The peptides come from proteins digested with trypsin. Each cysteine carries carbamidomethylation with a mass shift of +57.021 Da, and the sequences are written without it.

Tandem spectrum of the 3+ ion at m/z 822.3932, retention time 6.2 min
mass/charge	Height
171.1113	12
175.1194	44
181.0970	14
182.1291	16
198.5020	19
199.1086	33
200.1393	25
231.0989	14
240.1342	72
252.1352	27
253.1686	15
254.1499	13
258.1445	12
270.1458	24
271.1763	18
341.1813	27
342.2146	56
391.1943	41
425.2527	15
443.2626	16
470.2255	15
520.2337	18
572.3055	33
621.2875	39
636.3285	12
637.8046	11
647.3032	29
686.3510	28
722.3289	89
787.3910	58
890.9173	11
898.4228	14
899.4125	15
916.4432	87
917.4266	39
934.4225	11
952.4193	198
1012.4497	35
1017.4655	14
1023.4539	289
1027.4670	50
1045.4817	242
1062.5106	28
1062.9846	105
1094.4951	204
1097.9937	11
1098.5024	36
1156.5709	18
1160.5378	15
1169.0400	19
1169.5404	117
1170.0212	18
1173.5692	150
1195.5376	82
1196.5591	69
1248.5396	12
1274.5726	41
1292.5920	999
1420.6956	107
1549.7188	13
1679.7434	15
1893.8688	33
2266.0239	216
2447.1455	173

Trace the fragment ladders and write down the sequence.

Neutral precursor mass: 2464.158 Da, from m/z 822.3932 at charge 3+.

Reading the y ions from the C-terminus, with water plus a proton (19.018) as the start:
y1 175.1194: +156.1016 = R
y3 391.1943: +216.0749 = a gap that fits D + T, or E + S (order open)
y4 520.2337: +129.0394 = E
y5 621.2875: +101.0538 = T
y6 722.3289: +101.0414 = T
y8 952.4193: +230.0904 = a gap that fits E + T, or M + V (order open)
y9 1023.4539: +71.0346 = A
y10 1094.4951: +71.0412 = A
y11 1195.5376: +101.0425 = T
y12 1292.5920: +97.0544 = P
y13 1420.6956: +128.1036 = K
y14 1549.7188: +129.0232 = E
y ion 1893.8688: +344.1500 = unidentified residues
y ion 2266.0239: +372.1551 = perhaps W + W
Between the last y ion and the whole peptide (MH+): 199.14 = a gap that fits A + K (order open)

We read the b series from the N-terminus, starting from a proton (1.007):
b2 200.1393: +199.1320 = a gap that fits A + K (order open)
b3 271.1763: +71.0370 = A
b4 342.2146: +71.0383 = A
b5 443.2626: +101.0480 = T
b6 572.3055: +129.0429 = E
b7 686.3510: +114.0455 = N
b8 787.3910: +101.0400 = T
b9 916.4432: +129.0522 = E
b10 1045.4817: +129.0385 = E
b11 1173.5692: +128.0875 = K

That gives [199.1320]AATENTEEKPTAA[230.0904]TTE[216.0749]R; these steps do not settle the rest.

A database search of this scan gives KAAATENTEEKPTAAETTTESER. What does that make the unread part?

Gap 199.1320 -> KA (199.132)
Gap 230.0904 -> ET (230.090)
Gap 216.0749 -> SE (216.075)
Whole peptide: calculated 2464.157 Da, measured 2464.158.

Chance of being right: 99%
Assignments: internal-PT-28 (171.1113), y1 (175.1194), internal-PT-18 (181.0970), b2-18 (182.1291), internal-PT (199.1086), b2 (200.1393), internal-TE (231.0989), internal-EK-18 (240.1342), internal-PTA-18 (252.1352), b3-18 (253.1686), b3-17 (254.1499), internal-EK (258.1445), internal-PTA (270.1458), b3 (271.1763), internal-PTAA (341.1813), b4 (342.2146), y3 (391.1943), b5-18 (425.2527), b5 (443.2626), internal-PTAAE (470.2255), y4 (520.2337), b6 (572.3055), y5 (621.2875), y12-18(2+) (637.8046), b7 (686.3510), y6 (722.3289), b8 (787.3910), b9-18 (898.4228), b9-17 (899.4125), b9 (916.4432), y8-18 (934.4225), y8 (952.4193), y9 (1023.4539), b10-18 (1027.4670), b10 (1045.4817), y10 (1094.4951), y20(2+) (1097.9937), b11-17 (1156.5709), y22-17(2+) (1160.5378), y22(2+) (1169.0400), b11 (1173.5692), y11 (1195.5376), y12-18 (1274.5726), y12 (1292.5920), y13 (1420.6956), y14 (1549.7188), y17 (1893.8688), y21 (2266.0239)